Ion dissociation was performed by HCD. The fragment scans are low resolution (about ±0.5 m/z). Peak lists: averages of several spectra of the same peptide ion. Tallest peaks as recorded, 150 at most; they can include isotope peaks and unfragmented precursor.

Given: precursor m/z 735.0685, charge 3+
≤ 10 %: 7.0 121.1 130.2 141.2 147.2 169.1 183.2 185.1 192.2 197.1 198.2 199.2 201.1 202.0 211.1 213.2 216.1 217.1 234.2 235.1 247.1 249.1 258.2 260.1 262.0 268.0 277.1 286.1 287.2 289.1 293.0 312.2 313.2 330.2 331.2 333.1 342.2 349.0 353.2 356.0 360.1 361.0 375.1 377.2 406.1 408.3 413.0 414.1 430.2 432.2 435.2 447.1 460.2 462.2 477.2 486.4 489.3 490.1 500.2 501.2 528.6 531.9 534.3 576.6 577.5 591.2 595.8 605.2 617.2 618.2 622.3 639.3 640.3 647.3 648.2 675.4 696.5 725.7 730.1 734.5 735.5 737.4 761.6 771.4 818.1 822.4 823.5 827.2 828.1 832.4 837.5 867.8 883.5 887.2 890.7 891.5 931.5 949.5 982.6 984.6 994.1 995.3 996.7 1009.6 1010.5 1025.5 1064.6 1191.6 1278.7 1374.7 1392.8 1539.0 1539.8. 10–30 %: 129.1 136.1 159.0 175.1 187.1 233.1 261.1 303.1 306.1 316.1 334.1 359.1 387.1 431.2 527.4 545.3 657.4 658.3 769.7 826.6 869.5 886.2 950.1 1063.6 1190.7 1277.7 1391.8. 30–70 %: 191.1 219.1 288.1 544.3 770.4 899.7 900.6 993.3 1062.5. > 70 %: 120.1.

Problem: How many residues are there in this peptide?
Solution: 18 residues in total.

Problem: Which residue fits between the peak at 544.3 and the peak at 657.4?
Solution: The two peaks differ by 113.1; this matches leucine or isoleucine (L/I), residue mass 113.1.

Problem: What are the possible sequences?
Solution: AFSVFLFNSKYELLLQQR - confident, 99%

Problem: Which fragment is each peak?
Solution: 120.1 F immonium | 136.1 Y immonium | 175.1 y1 | 191.1 a2 | 216.1 y3++ | 219.1 b2 | 286.1 y2-NH3 | 288.1 b3-H2O | 303.1 y2 | 306.1 b3 | 387.1 b4-H2O | 431.2 y3 | 432.2 y3 M+1 | 544.3 y4 | 545.3 y4 M+1 | 595.8 y9++ | 647.3 b6-H2O | 657.4 y5 | 658.3 y5 M+1 | 696.5 y11++ | 769.7 y12++ | 770.4 y6 | 771.4 y6 M+1 | 826.6 y13++ | 899.7 y14++ or y7 | 949.5 y15++ | 993.3 y16++ | 1062.5 y8 | 1063.6 y8 M+1 | 1190.7 y9 | 1191.6 y9 M+1 | 1277.7 y10 | 1278.7 y10 M+1 | 1391.8 y11 | 1392.8 y11 M+1

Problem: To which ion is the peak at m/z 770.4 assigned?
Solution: That peak, m/z 770.4, is y6: the last 6 residues (LLLQQR), charge 1+.

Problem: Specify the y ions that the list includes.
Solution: y1, y2, y3, y4, y5, y6, y8, y9, y10, y11, y12, y13, y15 and y16.

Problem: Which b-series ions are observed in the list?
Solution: b2 and b3.